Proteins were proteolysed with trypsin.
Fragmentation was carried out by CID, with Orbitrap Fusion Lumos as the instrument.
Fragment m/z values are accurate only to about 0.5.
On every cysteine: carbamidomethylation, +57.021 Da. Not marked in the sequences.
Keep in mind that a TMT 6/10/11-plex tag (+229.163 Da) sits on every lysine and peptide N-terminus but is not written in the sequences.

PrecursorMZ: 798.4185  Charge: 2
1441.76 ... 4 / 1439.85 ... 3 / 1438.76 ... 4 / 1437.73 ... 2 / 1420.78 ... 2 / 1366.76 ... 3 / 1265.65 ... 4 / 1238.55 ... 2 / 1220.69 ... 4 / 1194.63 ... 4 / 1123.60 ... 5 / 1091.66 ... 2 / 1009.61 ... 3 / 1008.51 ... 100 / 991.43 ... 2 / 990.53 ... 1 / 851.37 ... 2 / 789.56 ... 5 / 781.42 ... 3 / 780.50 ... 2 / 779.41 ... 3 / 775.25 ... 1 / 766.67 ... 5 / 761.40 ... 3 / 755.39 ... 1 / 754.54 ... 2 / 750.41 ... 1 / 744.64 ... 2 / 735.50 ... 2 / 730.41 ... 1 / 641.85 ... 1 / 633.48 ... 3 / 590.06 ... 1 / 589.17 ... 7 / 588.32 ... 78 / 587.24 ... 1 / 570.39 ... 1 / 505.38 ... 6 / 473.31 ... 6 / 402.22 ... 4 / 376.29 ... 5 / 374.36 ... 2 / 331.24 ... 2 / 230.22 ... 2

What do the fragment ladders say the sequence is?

A neutral mass of 1594.822 Da follows from the precursor at m/z 798.4185 with charge 2+.

We read the y series from the C-terminus, starting from water plus a proton (19.018):
y1 376.29: +357.27 = K(+229.16)
y2 505.38: +129.09 = E
y 1008.51: +503.13 = a stretch that the mass alone does not identify
y 1123.60: +115.09 = D
y 1194.63: +71.03 = A
y 1265.65: +71.02 = A
From the last y ion up to MH+: 330.18 = T with the terminal +229.16

b ions, from the N-terminus, starting at a proton (1.007):
b1 331.24: +330.23 = T with the terminal +229.16
b2 402.22: +70.98 = A
b3 473.31: +71.09 = A
b4 588.32: +115.01 = D
b 1220.69: +632.37 = a stretch that the mass alone does not identify
How far from the last b ion to MH+ minus water? 357.13 = K(+229.16)

Together the steps give TAAD[503.13]EK, with each open stretch written as its mass.

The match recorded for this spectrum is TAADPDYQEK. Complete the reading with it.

Gap 503.13 -> PDYQ (503.202)
Whole peptide: calculated 1594.824 Da, measured 1594.822.

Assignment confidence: 99%
Peak assignments: {"1008.51": "y6", "588.32": "b4", "589.17": "b4 isotope", "473.31": "b3", "505.38": "y2", "789.56": "parent-H2O++", "1123.60": "y7", "376.29": "y1", "1220.69": "b9", "1265.65": "y9", "1194.63": "y8", "402.22": "b2", "1009.61": "y6 isotope", "779.41": "y4-NH3", "331.24": "b1", "780.50": "y4-NH3 isotope", "990.53": "y6-H2O"}